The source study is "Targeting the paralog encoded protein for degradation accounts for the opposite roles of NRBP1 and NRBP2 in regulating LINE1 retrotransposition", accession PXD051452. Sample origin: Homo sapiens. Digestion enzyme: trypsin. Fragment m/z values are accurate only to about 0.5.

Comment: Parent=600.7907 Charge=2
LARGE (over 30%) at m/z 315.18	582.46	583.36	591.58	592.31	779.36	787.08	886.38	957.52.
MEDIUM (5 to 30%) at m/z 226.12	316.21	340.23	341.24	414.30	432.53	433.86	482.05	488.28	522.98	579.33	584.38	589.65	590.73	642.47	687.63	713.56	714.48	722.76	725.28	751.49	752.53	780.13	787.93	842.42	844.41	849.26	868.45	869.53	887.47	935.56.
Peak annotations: 886.38 is b(8), 315.18 is y(3), 591.58 is prec-18^2, 957.52 is y(9), 713.56 is y(7), 887.47 is b(8) 13C, 642.47 is y(6), 414.30 is y(4), 522.98 is y(10)^2, 868.45 is b(8)-18, 842.42 is y(8), 869.53 is b(8)-18 13C, 488.28 is b(4), 714.48 is y(7) 13C, 226.12 is b(2)-18
Matches:
1) [Acetyl]-NSDEADLVPAK | 75%
2) something else | 25%
Observed mass: 1199.567 Da